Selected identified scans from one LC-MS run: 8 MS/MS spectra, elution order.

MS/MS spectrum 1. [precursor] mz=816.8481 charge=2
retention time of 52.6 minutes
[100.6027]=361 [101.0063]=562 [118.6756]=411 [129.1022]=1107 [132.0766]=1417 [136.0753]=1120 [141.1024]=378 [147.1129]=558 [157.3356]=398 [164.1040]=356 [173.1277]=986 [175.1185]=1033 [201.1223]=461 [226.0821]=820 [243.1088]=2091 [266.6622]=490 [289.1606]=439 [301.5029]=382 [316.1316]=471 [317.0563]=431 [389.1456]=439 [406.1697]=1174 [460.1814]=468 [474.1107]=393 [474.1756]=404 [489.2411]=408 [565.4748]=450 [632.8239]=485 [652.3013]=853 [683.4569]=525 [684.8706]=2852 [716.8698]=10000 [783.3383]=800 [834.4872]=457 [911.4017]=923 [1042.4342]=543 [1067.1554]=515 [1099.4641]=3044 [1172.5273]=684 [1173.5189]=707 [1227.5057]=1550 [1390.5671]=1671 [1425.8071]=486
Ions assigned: {"136.0753": "imm Y", "175.1185": "y1", "226.0821": "b2-17", "243.1088": "b2", "289.1606": "y2", "389.1456": "b3-17", "406.1697": "b3", "489.2411": "y4", "652.3013": "y5", "783.3383": "y6", "911.4017": "y7", "1042.4342": "y8", "1099.4641": "y9", "1227.5057": "y10", "1390.5671": "y11"}
First choice: NQYQGMQMYAENR
Posterior probability: 99%
Competing matches: none
Elemental formula: C67H101N21O23S2; Share of listed intensity explained: 38%

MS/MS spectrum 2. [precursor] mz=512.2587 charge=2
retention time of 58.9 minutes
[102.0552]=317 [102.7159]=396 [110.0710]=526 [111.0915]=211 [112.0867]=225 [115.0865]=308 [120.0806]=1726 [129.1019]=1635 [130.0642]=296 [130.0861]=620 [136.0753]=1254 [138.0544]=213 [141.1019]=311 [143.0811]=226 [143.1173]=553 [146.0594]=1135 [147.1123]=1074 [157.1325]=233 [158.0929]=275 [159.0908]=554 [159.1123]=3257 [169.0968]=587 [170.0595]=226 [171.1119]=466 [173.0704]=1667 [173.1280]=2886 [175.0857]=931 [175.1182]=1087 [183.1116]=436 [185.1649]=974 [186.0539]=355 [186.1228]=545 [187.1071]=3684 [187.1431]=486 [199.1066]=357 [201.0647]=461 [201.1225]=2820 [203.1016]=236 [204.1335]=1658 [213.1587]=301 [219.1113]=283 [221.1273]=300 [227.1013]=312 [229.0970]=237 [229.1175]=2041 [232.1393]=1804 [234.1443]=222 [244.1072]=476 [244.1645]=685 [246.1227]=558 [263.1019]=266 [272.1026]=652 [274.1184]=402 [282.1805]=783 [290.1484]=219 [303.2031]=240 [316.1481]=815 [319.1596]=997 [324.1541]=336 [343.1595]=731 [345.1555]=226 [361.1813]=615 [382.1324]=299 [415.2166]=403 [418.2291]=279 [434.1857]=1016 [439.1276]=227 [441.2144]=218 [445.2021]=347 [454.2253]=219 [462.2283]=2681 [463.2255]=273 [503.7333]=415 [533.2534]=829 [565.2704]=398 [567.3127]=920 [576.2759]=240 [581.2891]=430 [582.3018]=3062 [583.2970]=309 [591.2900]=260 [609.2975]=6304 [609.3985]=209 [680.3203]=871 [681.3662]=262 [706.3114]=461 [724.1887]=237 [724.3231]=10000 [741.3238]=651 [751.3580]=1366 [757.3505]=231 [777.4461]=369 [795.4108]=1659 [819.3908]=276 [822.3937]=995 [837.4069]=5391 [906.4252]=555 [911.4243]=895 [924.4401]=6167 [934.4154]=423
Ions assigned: {"102.0552": "imm E", "112.0867": "imm R-17", "120.0806": "imm F", "158.0929": "y1-17", "159.1123": "a2", "169.0968": "b2-18", "173.1280": "SI-28 internal", "175.1182": "y1", "183.1116": "SI-18 internal", "187.1071": "b2", "201.1225": "SI internal", "229.1175": "ID internal", "232.1393": "y2", "263.1019": "DF internal", "282.1805": "b3-18", "316.1481": "SID internal", "361.1813": "y3", "415.2166": "b4", "445.2021": "y4-17", "462.2283": "y4", "591.2900": "y5-18", "609.2975": "y5", "706.3114": "y6-18", "724.3231": "y6", "819.3908": "y7-18", "837.4069": "y7", "906.4252": "y8-18", "924.4401": "y8"}
First choice: VSIDFTEGR
Posterior probability: 99%
Competing matches: none
Elemental formula: C44H70N12O16; Share of listed intensity explained: 57%; Protein's organism: Marchantia polymorpha

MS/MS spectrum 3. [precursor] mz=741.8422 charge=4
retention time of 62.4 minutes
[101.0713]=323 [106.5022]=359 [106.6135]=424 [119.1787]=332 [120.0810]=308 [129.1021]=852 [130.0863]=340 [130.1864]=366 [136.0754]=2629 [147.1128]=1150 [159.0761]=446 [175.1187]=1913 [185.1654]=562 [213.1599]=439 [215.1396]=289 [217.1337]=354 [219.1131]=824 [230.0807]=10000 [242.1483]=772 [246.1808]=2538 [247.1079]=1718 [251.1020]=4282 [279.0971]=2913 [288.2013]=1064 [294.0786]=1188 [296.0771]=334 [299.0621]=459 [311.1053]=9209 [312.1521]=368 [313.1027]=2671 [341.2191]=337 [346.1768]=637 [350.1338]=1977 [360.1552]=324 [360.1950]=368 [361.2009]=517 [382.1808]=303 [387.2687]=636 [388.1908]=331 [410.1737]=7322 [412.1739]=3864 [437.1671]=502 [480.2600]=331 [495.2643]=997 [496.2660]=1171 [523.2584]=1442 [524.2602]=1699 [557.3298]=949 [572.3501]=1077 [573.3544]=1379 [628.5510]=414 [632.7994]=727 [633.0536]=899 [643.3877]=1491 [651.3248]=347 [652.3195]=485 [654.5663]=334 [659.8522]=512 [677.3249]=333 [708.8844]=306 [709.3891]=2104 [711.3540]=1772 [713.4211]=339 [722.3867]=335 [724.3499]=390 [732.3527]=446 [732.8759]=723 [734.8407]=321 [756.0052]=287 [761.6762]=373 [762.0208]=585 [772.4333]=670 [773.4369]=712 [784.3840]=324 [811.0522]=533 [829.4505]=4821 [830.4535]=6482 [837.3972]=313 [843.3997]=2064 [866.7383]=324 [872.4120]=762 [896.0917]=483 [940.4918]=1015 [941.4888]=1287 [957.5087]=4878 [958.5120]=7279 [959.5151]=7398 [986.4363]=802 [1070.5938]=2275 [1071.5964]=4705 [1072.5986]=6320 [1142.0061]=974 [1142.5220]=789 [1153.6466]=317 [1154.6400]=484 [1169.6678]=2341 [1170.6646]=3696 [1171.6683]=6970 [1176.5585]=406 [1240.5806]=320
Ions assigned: {"120.0810": "imm F", "129.1021": "y1-18", "130.0863": "y1-17", "136.0754": "imm Y", "147.1128": "y1", "246.1808": "y2", "251.1020": "a2", "279.0971": "b2", "350.1338": "b3", "437.1671": "b4", "557.3298": "y5", "713.4211": "y7", "762.0208": "y24(3+)", "811.0522": "y25(3+)", "843.3997": "y26(3+)", "872.4120": "y27(3+)", "896.0917": "y28(3+)"}
First choice: DYASPFDADGHGSHTAATAAGNHGVPVDVK
Posterior probability: 90%
Competing matches: none
Elemental formula: C127H186N38O45; Share of listed intensity explained: 15%; Protein's organism: Marchantia polymorpha
Another precursor seems to contribute: YM(+15.99)VIQGEAGQVIR, charge 2, m/z 740.38; its peaks: y1 175.1187, y2 288.2013, b2 311.1053, y3 387.2687, b3 410.1737, b4 523.2584, y5 572.3501, y6 643.3877, y7 772.4333, y8 829.4505, y9 957.5087, y10 1070.5938, y11 1169.6678

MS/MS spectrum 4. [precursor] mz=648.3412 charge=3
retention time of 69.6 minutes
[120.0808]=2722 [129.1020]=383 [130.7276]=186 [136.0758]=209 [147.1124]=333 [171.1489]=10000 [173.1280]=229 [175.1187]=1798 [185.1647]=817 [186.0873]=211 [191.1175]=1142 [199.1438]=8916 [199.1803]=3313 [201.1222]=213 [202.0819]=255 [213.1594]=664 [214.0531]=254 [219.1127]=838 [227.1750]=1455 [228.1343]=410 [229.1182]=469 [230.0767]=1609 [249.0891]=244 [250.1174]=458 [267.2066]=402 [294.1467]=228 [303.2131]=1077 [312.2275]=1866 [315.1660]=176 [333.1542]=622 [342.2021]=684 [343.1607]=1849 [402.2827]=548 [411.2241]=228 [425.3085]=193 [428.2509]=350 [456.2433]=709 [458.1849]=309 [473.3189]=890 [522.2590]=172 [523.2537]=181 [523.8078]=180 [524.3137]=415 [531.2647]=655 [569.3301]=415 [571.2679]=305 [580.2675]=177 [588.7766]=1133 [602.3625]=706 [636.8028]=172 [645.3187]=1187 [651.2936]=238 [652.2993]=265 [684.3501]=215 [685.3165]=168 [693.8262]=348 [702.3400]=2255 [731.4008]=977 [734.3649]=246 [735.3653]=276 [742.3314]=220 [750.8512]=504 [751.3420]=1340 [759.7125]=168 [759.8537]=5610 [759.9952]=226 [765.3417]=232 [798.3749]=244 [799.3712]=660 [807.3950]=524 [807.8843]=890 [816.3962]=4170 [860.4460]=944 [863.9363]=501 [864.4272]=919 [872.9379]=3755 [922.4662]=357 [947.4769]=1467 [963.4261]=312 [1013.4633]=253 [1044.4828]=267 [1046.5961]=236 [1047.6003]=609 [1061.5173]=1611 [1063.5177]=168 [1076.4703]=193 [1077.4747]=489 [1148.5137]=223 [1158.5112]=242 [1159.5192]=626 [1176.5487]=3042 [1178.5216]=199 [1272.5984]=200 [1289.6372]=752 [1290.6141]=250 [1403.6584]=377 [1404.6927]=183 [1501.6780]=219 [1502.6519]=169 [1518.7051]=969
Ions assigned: {"171.1489": "a2", "175.1187": "y1", "185.1647": "VI-28 internal", "199.1438": "b2", "199.1803": "II-28 internal", "201.1222": "ID-28 internal", "202.0819": "NS internal", "213.1594": "VI internal", "227.1750": "II internal", "228.1343": "NL internal", "229.1182": "ID internal", "230.0767": "DN internal", "303.2131": "y2", "312.2275": "b3", "342.2021": "IID internal", "343.1607": "IDN internal", "402.2827": "y3", "425.3085": "b4", "428.2509": "EAVK internal", "456.2433": "IIDN internal", "458.1849": "DNLD internal", "473.3189": "y4", "522.2590": "y9-18(2+)", "531.2647": "y9(2+)", "580.2675": "y10-17(2+)", "588.7766": "y10(2+)", "602.3625": "y5", "636.8028": "y11-17(2+)", "645.3187": "y11(2+)", "693.8262": "y12-17(2+)", "702.3400": "y12(2+)", "731.4008": "y6", "750.8512": "y13-18(2+)", "751.3420": "y13-17(2+)", "759.8537": "y13(2+)", "807.3950": "y14-18(2+)", "807.8843": "y14-17(2+)", "816.3962": "y14(2+)", "860.4460": "y7", "863.9363": "y15-18(2+)", "864.4272": "y15-17(2+)", "872.9379": "y15(2+)", "922.4662": "y16(2+)", "947.4769": "y8", "1061.5173": "y9", "1159.5192": "y10-17", "1176.5487": "y10", "1272.5984": "y11-17", "1289.6372": "y11", "1501.6780": "y13-17", "1518.7051": "y13"}
First choice: VVIIDNLDNSEEEAVKR
Posterior probability: 99%
Competing matches: none
Elemental formula: C82H139N23O31; Share of listed intensity explained: 81%

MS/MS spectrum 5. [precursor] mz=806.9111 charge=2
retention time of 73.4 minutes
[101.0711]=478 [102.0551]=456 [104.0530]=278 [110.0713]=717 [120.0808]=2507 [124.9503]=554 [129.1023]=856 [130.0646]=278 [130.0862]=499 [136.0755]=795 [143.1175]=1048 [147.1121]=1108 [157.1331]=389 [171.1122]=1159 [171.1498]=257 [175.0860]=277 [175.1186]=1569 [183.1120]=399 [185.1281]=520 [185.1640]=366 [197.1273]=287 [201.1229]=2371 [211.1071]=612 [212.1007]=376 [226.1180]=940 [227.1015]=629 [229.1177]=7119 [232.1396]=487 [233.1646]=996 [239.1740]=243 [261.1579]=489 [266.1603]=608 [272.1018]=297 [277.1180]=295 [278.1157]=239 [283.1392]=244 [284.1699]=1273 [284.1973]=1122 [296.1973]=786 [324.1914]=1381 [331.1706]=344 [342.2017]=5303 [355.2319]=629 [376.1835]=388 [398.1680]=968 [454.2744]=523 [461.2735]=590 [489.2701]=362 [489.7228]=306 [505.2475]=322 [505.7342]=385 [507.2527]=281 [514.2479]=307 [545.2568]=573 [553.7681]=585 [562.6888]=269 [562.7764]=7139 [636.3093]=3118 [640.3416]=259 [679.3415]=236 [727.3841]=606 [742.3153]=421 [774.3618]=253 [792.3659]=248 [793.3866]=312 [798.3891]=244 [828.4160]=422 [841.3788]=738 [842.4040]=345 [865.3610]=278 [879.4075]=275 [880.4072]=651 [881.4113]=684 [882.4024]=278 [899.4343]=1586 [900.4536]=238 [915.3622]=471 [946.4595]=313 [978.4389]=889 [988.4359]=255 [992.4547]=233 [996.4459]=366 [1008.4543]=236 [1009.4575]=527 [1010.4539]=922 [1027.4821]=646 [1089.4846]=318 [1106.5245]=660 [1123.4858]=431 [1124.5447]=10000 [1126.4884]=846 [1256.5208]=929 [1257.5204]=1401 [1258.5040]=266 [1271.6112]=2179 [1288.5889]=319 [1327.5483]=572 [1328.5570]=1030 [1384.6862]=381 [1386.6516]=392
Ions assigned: {"101.0711": "imm Q", "102.0551": "a1", "110.0713": "imm H", "120.0808": "imm F", "129.1023": "y1-18", "130.0862": "y1-17", "143.1175": "AV-28 internal", "147.1121": "y1", "171.1122": "AV internal", "201.1229": "a2", "211.1071": "b2-18", "226.1180": "PQ internal", "229.1177": "b2", "233.1646": "IF-28 internal", "261.1579": "IF internal", "266.1603": "y2-18", "283.1392": "PQG internal", "284.1699": "y2", "324.1914": "b3-18", "342.2017": "b3", "398.1680": "PQGD internal", "454.2744": "y4", "461.2735": "a4", "489.2701": "b4", "505.2475": "y9-18(2+)", "505.7342": "y9-17(2+)", "514.2479": "y9(2+)", "553.7681": "y10-18(2+)", "562.7764": "y10(2+)", "636.3093": "y11(2+)", "727.3841": "y6", "798.3891": "p-17(2+)", "842.4040": "y7", "881.4113": "y8-18", "882.4024": "y8-17", "899.4343": "y8", "1010.4539": "y9-17", "1027.4821": "y9", "1106.5245": "y10-18", "1124.5447": "y10", "1271.6112": "y11", "1384.6862": "y12"}
First choice: EVIFPQGDSWAVHK
Posterior probability: 99%
Competing matches: none
Elemental formula: C75H109N19O21; Share of listed intensity explained: 70%; Protein's organism: Marchantia polymorpha

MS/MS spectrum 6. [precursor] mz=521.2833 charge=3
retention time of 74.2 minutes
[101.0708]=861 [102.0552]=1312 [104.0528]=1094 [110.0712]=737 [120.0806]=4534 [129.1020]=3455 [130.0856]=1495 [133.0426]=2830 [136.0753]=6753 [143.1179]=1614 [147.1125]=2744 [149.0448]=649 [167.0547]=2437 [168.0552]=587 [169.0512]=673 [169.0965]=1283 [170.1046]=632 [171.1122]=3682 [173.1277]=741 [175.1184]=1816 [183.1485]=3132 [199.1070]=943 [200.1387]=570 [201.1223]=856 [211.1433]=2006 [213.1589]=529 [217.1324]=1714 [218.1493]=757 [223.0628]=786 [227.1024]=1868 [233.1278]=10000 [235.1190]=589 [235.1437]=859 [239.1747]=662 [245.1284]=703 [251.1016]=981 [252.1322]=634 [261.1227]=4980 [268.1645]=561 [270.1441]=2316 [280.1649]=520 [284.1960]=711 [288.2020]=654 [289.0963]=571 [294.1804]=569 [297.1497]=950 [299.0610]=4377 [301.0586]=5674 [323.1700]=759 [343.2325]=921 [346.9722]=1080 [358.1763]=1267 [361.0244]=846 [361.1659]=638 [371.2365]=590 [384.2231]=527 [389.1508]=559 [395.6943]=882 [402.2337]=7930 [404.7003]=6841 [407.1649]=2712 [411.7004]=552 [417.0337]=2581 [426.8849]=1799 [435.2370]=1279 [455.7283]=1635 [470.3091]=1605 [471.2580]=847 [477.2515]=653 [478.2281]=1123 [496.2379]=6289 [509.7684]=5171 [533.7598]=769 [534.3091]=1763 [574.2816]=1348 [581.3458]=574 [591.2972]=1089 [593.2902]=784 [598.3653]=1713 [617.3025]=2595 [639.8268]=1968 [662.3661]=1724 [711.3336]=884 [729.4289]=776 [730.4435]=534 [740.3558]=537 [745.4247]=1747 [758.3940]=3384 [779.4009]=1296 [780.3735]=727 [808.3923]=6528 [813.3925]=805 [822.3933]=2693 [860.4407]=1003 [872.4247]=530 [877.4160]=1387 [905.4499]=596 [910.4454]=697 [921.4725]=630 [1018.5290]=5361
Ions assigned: {"110.0712": "imm H", "129.1020": "y1-18", "130.0856": "y1-17", "136.0753": "imm Y", "143.1179": "a2", "147.1125": "y1", "171.1122": "b2", "200.1387": "y2-18", "201.1223": "y2-17", "218.1493": "y2", "268.1645": "GLP internal", "284.1960": "b3", "358.1763": "PYP internal", "384.2231": "y4-18", "395.6943": "y8-18(2+)", "402.2337": "y4", "404.7003": "y8(2+)", "407.1649": "PHGD internal", "426.8849": "y12(3+)", "471.2580": "LPYP internal", "509.7684": "y10(2+)", "574.2816": "y6", "591.2972": "y11(2+)", "617.3025": "PLPHGD internal", "639.8268": "y12(2+)", "711.3336": "y7", "808.3923": "y8", "921.4725": "y9", "1018.5290": "y10"}
First choice: LGLPYPLPHGDPSAK
Posterior probability: 99%
Competing matches: none
Elemental formula: C73H112N18O20; Share of listed intensity explained: 40%

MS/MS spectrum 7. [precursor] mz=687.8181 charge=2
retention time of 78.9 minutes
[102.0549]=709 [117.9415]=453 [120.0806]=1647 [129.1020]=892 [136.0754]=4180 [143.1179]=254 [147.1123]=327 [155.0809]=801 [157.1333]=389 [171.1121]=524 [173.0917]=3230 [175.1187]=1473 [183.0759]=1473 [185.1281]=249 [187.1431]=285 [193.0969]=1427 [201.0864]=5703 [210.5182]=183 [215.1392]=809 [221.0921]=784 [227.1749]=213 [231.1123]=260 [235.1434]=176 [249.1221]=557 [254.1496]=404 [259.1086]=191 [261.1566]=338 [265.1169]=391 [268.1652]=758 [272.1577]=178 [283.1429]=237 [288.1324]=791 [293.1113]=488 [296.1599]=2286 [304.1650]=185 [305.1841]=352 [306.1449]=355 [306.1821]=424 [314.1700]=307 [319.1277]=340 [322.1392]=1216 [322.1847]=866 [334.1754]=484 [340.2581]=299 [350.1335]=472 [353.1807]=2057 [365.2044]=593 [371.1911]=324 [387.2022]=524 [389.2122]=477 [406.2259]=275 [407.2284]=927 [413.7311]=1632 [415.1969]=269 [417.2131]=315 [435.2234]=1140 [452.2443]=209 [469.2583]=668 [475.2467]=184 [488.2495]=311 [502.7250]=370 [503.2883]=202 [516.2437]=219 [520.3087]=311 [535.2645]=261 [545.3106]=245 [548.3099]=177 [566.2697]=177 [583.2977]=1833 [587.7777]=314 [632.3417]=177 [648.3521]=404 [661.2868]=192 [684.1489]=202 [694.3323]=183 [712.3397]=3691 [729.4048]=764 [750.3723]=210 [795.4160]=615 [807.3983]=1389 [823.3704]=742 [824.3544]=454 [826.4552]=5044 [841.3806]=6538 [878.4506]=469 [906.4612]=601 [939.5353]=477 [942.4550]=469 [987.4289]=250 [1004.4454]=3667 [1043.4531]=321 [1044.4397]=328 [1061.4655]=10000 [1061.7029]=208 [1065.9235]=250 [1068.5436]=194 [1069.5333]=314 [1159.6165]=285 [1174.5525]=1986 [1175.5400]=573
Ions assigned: {"102.0549": "a1", "120.0806": "imm F", "136.0754": "imm Y", "143.1179": "LG-28 internal", "157.1333": "AL-28 internal", "171.1121": "LG internal", "173.0917": "a2", "175.1187": "y1", "183.0759": "b2-18", "185.1281": "AL internal", "193.0969": "GY-28 internal", "201.0864": "b2", "221.0921": "GY internal", "265.1169": "YE-28 internal", "293.1113": "YE internal", "296.1599": "b3-18", "314.1700": "b3", "322.1847": "y2", "334.1754": "LGY internal", "350.1335": "GYE internal", "353.1807": "b4-18", "371.1911": "b4", "469.2583": "y3", "502.7250": "y7(2+)", "516.2437": "b5-18", "566.2697": "y4-17", "583.2977": "y4", "587.7777": "y9(2+)", "694.3323": "y5-18", "712.3397": "y5", "823.3704": "y6-18", "824.3544": "y6-17", "841.3806": "y6", "1004.4454": "y7", "1043.4531": "y8-18", "1044.4397": "y8-17", "1061.4655": "y8", "1174.5525": "y9"}
First choice: EALGYEENFFR
Posterior probability: 99%
Competing matches: none
Elemental formula: C63H87N15O20; Share of listed intensity explained: 66%; Protein's organism: Marchantia polymorpha
Another precursor seems to contribute: ITGYLPPGGPFVR, charge 2, m/z 687.38; its peaks: b2 215.1392, b3 272.1577, b4 435.2234, b5 548.3099, y7 729.4048, y8 826.4552, y9 939.5353, y11 1159.6165

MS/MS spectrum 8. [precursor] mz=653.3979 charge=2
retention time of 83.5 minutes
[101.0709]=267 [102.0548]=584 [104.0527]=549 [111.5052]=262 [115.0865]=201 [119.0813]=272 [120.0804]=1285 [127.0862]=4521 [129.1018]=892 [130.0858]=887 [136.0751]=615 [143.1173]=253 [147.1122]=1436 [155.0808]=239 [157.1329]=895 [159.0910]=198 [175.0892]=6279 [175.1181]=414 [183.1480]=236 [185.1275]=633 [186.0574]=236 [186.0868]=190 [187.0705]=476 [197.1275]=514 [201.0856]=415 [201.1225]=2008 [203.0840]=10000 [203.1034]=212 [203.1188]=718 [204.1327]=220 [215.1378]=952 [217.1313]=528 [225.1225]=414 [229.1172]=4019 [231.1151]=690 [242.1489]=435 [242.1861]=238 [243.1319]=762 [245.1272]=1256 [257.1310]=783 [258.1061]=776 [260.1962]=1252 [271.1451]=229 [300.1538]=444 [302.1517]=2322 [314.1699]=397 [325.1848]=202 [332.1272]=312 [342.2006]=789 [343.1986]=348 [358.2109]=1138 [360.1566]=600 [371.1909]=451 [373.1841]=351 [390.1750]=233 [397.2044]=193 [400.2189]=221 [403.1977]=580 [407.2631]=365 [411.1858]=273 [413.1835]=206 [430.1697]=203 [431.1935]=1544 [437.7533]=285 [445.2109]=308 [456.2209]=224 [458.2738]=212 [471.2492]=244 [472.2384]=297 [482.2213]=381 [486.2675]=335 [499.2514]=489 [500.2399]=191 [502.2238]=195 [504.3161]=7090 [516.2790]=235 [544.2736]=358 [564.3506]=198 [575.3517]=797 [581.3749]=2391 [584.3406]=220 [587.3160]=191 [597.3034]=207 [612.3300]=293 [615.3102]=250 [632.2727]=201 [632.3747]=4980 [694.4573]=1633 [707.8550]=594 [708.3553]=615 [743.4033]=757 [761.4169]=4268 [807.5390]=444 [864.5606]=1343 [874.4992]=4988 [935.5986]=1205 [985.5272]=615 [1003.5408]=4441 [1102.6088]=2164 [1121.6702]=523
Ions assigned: {"102.0548": "imm E", "157.1329": "a2", "175.1181": "y1", "185.1275": "b2", "242.1489": "b3", "343.1986": "a4", "371.1909": "b4", "499.2514": "b6", "564.3506": "y5-17", "581.3749": "y5", "584.3406": "a7", "612.3300": "b7", "694.4573": "y6", "807.5390": "y7", "864.5606": "y8", "935.5986": "y9", "1121.6702": "y11"}
First choice: ALGEAGIIPPLVR
Posterior probability: 90%
Competing matches: none
Elemental formula: C60H104N16O16; Share of listed intensity explained: 12%
Another precursor seems to contribute: AMVELEGAPFLK, charge 2, m/z 652.85; its peaks: y1 147.1122, b2 203.0840, y2 260.1962, b3 302.1517, y3 407.2631, b4 431.1935, y4 504.3161, b5 544.2736, y5 575.3517, y6 632.3747, y7 761.4169, y8 874.4992, y9 1003.5408, y10 1102.6088

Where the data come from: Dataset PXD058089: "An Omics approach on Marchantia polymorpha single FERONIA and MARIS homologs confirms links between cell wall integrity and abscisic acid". Sampled organism(s): Marchantia polymorpha. The study compares Marchantia polymorpha knock-down mutants of the FERONIA homolog (Mpfer-1) and the MARIS homolog (Mpmri-1) with wild-type Tak-1 and Tak-2 by transcriptomics and proteomics. It asks how these cell wall integrity components regulate defense and abscisic acid responses. Conditions of this sample: run type: fraction series; material: thallus with rhizoids; pooled conditions: Tak-1, Tak-2, Mpfer-1, Mpmri-1; extract: strong cation exchange fractionation; fraction: SCX fraction 7. The peptides result from digestion with trypsin. Instrument = Q Exactive Plus; fragmentation = HCD.